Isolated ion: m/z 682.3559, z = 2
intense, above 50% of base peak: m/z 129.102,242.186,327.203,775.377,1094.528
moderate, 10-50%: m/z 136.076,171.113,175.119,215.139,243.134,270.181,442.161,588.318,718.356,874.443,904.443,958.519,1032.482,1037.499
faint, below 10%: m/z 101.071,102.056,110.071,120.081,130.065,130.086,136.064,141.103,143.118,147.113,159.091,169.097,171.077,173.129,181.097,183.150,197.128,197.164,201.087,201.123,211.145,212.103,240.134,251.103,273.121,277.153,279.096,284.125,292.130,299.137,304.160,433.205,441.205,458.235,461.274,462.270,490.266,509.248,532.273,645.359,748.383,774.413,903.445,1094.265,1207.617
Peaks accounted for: 175.119 is y1, 458.235 is y4, 718.356 is y6, 775.377 is y7, 874.443 is y8, 1037.499 is y9, 1094.528 is y10, 1207.617 is y11, 270.181 is b2, 327.203 is b3, 490.266 is b4, 273.121 is y2-NH3, 441.205 is y4-NH3, 129.102 is a1, 242.186 is a2, 462.270 is a4, 141.103 is int PA-CO, 143.118 is int IG-CO, 169.097 is int PA, 171.113 is int IG, 284.125 is int PAD, 136.076 is imm. Y
Best match: [Carbamidomethyl]-VIGYVGPYPADR, probability 0.85
Modifications: carbamidomethylation on the N-terminus; Calculated monoisotopic mass: 1362.6932 Da; Error: +3.0 ppm; Intensity explained: 70%; Backbone bonds with an ion: 8 of 11; Taxon: Verticillium dahliae; Measured neutral mass: 1362.697 Da; Residues the ladder does not order: P7-Y8, P9-D11

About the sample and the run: The analysed material came from Verticillium dahliae JR2. Experimental condition: strain: JR2; material: mycelium; medium: potato dextrose medium; time: 72 h growth; extract: GFP-Trap affinity pull-down. The digest was prepared with trypsin. Instrument used: Q Exactive HF. Charge deconvolution was applied to those fragments whose charge was readable.